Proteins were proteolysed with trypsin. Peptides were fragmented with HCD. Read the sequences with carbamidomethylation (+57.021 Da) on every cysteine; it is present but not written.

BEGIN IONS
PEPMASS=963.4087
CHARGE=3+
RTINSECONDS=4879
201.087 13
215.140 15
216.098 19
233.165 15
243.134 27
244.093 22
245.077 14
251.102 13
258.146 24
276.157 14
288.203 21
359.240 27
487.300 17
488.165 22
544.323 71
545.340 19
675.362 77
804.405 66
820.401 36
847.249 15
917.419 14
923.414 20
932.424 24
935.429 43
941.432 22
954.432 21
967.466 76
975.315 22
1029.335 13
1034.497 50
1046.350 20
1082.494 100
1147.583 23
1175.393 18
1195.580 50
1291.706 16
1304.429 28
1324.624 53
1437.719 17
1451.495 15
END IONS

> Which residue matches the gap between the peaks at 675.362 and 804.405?
Delta = 129.043; match: glutamate (E) (residue mass 129.043).

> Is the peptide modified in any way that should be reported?
Modifications to report: none.

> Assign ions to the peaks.
201.087 int. AE; 215.140 int. LE-CO; 216.098 a2; 243.134 int. LE; 244.093 b2; 245.077 int. ED; 288.203 y2; 359.240 y3; 487.300 y4; 488.165 b4; 544.323 y5; 675.362 y6; 804.405 y7; 967.466 y8; 975.315 b8; 1029.335 b9-NH3; 1046.350 b9; 1082.494 y9; 1175.393 b10; 1195.580 y10; 1304.429 b11; 1324.624 y11; 1437.719 y12; 1451.495 b12

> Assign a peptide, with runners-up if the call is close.
1. NEDEDDEQAEEFLELDYEMGQAIR 0.99

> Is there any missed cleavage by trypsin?
No site was missed.

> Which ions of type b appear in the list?
b2, b4, b8, b9, b10, b11 and b12.

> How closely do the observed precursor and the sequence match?
theoretical_mz=963.4065; error=+2.2 ppm.